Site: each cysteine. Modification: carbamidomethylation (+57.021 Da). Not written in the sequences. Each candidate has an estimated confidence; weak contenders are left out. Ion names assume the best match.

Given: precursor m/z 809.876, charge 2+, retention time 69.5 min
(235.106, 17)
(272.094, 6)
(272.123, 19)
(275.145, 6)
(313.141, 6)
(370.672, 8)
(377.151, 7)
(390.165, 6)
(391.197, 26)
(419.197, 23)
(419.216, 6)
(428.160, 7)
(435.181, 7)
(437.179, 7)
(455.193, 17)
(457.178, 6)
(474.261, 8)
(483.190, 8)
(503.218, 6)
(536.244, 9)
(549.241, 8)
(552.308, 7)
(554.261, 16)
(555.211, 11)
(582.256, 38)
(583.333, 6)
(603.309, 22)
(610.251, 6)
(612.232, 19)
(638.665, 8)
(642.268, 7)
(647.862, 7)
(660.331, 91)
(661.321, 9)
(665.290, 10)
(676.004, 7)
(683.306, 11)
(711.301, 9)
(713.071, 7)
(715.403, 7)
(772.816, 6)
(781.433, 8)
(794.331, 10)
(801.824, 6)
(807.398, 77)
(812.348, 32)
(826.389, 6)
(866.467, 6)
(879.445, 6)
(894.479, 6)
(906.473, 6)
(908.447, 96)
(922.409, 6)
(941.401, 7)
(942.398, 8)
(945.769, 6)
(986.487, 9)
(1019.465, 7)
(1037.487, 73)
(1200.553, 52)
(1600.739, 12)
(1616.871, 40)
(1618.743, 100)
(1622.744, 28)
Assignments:
- 1618.743: parent
- 908.447: y8
- 660.331: y6
- 807.398: y7
- 1037.487: y9
- 1200.553: y10
- 582.256: b5
- 812.348: b7
- 391.197: a4
- 419.197: b4
- 603.309: y5
- 272.123: b3
- 554.261: a5
- 683.306: a6
- 555.211: internal DFYE
- 794.331: b7-H2O
- 711.301: b6
- 483.190: internal GDFY
- 474.261: y4
- 941.401: b8-H2O
Possible sequences: {"VGDFYETFGEDAIR": "99%"}
Mods: none | Theoretical neutral mass: 1617.7311 Da | Intensity explained: 65% | Cleavages seen: 8 of 13 | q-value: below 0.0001 | Protein match: DNA mismatch repair protein MutS (mutS, A5FJ63)

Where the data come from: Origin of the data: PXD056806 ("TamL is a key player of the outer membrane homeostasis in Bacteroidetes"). The biological material was derived from Flavobacterium johnsoniae. Experimental condition: medium: CYE medium. Peptides were produced with trypsin as the protease. Spectra were acquired on timsTOF Pro.